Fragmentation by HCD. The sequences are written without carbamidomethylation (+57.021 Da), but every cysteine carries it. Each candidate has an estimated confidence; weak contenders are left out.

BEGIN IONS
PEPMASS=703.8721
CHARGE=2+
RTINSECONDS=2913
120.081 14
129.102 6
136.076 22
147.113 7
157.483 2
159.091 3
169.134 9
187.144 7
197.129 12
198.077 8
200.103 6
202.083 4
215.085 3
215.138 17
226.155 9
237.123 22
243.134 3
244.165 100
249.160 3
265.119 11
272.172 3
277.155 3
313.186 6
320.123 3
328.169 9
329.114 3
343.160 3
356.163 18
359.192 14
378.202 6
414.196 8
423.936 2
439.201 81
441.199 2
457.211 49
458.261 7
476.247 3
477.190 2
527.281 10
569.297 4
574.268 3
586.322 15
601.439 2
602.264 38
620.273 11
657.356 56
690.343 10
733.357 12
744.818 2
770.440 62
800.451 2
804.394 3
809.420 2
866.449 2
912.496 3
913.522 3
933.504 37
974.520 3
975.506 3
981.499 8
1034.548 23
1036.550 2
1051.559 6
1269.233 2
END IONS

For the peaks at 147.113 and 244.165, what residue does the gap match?
For a gap of 97.052, the match is proline (P), with residue mass 97.053.

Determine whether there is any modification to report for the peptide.
No modification to report.

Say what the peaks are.
y1 +K: 147.113
y2 +P: 244.165
y3 +D: 359.192
y4 +V: 458.261
y5 +Q: 586.322
y6 +A: 657.356
y7 +L: 770.440
y8 +Y: 933.504
y9 +T: 1034.548
y1-H2O: 129.102
y2-H2O: 226.155
y5-NH3: 569.297
internal IT-CO: 187.144
internal IT-H2O: 197.129
internal AQ: 200.103
internal IT: 215.138
internal TY-CO: 237.123
internal YL-CO: 249.160
internal TY: 265.119
internal YL: 277.155
internal LAQ: 313.186
internal QVD: 343.160
internal ITY: 378.202
internal AQVD: 414.196
internal YLAQ: 476.247
Y immonium: 136.076

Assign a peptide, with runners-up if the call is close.
CVITYLAQVDPK
Reliability: near certain
Lower-ranked matches: n/a

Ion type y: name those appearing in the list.
y1, y2, y3, y4, y5, y6, y7, y8 and y9.

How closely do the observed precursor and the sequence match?
The calculated value is m/z 703.8710, and the resulting error is +1.5 ppm.

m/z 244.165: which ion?
The ion y2 gives the peak at m/z 244.165; it corresponds to the last 2 residues (PK), charge 1+.

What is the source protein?
START domain-containing protein 10 (STARD10, Q9Y365), residues 181 to 192.